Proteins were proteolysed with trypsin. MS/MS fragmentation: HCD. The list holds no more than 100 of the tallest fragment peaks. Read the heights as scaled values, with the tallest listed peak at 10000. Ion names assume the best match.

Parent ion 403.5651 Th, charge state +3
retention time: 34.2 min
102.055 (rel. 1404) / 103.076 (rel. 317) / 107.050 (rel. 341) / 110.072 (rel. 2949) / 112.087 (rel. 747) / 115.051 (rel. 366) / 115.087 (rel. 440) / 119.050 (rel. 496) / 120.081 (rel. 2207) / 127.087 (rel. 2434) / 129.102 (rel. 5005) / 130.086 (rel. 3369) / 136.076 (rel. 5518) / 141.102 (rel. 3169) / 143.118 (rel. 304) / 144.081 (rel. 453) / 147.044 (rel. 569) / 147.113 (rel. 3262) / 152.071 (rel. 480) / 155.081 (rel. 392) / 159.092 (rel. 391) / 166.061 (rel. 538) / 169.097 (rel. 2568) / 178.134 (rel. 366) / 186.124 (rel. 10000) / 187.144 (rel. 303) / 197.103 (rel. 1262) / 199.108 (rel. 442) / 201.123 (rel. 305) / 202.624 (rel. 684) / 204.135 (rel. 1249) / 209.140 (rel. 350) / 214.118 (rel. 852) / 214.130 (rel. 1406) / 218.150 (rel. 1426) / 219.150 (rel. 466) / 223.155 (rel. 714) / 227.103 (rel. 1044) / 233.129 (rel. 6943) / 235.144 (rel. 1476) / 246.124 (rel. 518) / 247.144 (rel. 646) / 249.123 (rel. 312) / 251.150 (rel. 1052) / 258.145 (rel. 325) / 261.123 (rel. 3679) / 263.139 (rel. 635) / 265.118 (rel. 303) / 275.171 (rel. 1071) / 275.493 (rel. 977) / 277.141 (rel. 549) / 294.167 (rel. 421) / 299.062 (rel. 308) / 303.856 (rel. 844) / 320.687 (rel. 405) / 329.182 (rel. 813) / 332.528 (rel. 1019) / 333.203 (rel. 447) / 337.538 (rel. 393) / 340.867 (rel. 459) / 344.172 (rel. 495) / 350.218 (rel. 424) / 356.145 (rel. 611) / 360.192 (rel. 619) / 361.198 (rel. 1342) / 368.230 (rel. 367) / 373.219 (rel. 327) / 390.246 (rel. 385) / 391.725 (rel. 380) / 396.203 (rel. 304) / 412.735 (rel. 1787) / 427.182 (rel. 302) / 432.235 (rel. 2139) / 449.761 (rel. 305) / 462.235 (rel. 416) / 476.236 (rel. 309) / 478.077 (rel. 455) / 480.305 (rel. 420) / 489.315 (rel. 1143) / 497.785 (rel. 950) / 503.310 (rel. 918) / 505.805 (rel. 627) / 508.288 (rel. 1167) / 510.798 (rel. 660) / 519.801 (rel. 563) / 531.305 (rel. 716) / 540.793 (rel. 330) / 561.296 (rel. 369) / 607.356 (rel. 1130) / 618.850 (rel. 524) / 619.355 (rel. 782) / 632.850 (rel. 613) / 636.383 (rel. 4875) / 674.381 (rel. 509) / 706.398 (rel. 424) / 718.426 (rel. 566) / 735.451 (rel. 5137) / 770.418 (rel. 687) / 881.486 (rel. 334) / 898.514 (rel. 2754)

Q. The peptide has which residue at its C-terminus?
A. K = lysine.

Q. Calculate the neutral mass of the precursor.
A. Evaluating 3 × (m/z − 1.00728) gives 1207.673 Da.

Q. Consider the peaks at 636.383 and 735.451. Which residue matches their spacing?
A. The step is 99.068; valine (V) has residue mass 99.068 and matches it.

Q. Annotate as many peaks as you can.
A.
147.113 → y1
390.246 → y3
489.315 → y4
636.383 → y5
735.451 → y6
368.230 → y6++
898.514 → y7
449.761 → y7++
332.528 → y8+++
214.118 → b2
129.102 → y1-H2O
130.086 → y1-NH3
373.219 → y3-NH3
619.355 → y5-NH3
718.426 → y6-NH3
881.486 → y7-NH3
186.124 → a2
360.192 → internal VPY
112.087 → imm(R-NH3)
120.081 → imm(F)
136.076 → imm(Y)

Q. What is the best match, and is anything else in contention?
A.
- NVPYVFVRSK (99%)